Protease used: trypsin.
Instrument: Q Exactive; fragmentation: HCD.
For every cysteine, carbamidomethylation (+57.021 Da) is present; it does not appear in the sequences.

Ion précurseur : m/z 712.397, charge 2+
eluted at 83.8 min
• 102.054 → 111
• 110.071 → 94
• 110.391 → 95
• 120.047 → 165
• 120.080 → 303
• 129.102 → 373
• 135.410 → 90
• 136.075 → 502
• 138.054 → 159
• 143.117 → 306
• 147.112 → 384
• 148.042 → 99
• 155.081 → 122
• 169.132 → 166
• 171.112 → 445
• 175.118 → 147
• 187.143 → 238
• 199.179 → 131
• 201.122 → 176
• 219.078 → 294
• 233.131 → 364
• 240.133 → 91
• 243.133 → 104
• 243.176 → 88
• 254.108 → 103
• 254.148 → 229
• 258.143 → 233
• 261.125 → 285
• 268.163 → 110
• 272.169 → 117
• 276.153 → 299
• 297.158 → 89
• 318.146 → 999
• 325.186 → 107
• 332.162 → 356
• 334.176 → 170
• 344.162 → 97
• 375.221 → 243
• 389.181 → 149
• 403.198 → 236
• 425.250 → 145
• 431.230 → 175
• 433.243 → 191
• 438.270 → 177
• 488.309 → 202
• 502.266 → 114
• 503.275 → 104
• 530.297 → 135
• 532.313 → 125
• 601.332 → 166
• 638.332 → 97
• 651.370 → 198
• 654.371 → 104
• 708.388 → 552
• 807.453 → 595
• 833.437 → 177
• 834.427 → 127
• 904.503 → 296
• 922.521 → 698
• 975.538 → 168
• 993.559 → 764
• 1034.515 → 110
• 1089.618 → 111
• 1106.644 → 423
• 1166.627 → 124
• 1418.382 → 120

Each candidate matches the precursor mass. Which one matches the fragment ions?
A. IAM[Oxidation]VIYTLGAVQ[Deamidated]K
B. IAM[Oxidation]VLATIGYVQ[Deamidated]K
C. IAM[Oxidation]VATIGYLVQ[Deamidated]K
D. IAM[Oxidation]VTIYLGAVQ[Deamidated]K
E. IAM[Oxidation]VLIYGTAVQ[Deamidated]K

Option: C; peptide: IAM[Oxidation]VATIGYLVQ[Deamidated]K.

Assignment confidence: 99%
Matched peaks: y1-H2O (129.10), Imm-Y (136.08), y1 (147.11), y2-H2O (258.14), b3-CH4SO (268.16), y2 (276.15), AM[Oxidation]V internal (318.15), b3 (332.16), IGY internal (334.18), y3 (375.22), AM[Oxidation]VA internal (389.18), b4 (431.23), GYLV internal (433.24), b5-CH4SO (438.27), y4 (488.31), b5 (502.27), y5 (651.37), y6 (708.39), y8-H2O (904.50), y8 (922.52), y9-H2O (975.54), y9 (993.56)